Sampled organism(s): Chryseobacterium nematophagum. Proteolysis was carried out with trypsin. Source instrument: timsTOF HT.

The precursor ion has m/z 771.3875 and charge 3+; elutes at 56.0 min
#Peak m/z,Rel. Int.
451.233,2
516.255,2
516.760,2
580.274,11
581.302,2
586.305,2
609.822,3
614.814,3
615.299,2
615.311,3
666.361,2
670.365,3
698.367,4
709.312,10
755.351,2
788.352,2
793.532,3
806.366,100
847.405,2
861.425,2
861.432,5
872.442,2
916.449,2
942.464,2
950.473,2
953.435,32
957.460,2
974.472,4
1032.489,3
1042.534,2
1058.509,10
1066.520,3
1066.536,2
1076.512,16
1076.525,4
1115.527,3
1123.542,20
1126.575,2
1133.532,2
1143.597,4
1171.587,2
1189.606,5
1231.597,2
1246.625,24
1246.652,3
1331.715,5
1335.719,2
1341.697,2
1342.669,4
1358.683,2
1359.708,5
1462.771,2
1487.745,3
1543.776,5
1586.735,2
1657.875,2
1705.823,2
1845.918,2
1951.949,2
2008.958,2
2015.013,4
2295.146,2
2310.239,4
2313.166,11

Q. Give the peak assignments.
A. 451.233: y3, 580.274: y4, 709.312: y5, 806.366: y6, 953.435: y7, 1066.520: y8, 1123.542: y9, 1951.949: y16, 698.367: b7, 861.425: b8, 1076.512: b10, 1189.606: b11, 1246.625: b12, 1359.708: b13, 2008.958: b18, 788.352: y6-H2O, 957.460: b9-H2O, 1058.509: b10-H2O, 1171.587: b11-H2O, 586.305: b11-H2O²⁺, 614.814: b12-H2O²⁺, 615.299: b12-NH3²⁺, 1341.697: b13-H2O, 1342.669: b13-NH3, 670.365: a7, 1331.715: a13, 615.311: b12-H2O²⁺ isotope

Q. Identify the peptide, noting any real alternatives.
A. GFVGSHLYNTLGLFPEEFER, almost certain, 99%

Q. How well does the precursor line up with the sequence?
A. Calc. m/z 771.3831, error +5.8 ppm.